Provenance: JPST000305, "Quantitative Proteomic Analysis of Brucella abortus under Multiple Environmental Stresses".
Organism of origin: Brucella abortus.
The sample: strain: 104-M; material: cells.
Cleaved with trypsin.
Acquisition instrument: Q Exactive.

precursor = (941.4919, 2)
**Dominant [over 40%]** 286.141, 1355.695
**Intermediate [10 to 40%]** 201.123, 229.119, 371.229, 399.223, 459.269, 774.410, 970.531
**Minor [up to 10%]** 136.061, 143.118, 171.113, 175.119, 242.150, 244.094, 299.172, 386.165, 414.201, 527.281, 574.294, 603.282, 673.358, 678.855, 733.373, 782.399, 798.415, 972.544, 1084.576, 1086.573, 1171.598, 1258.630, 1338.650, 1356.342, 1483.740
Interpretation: DLGLQPSSNPVTVDNVAR
Posterior probability: 0.99
Formula: C79H132N24O29
Calculated mass: 1880.9592 Da
From protein: Hypothetical peptidase (BruAb1_1746, Q57BC0)
Protein's organism: Brucella abortus
Observed mass: 1880.969 Da
Stretches of unproven order: D1-L2, P10-V11, N15-A17
Explained peaks: 143.118 = int LG-CO | 171.113 = int LG | 175.119 = y1 | 201.123 = a2 | 229.119 = b2 | 242.150 = int LQ | 286.141 = b3 | 299.172 = int GLQ | 371.229 = a4 | 386.165 = int PSSN | 399.223 = b4 | 459.269 = y4 | 527.281 = b5 | 574.294 = y5 | 673.358 = y6 | 733.373 = y14-H2O^2+ | 774.410 = y7 | 970.531 = y9 | 1084.576 = y10 | 1171.598 = y11 | 1258.630 = y12 | 1338.650 = y13-NH3 | 1355.695 = y13 | 1483.740 = y14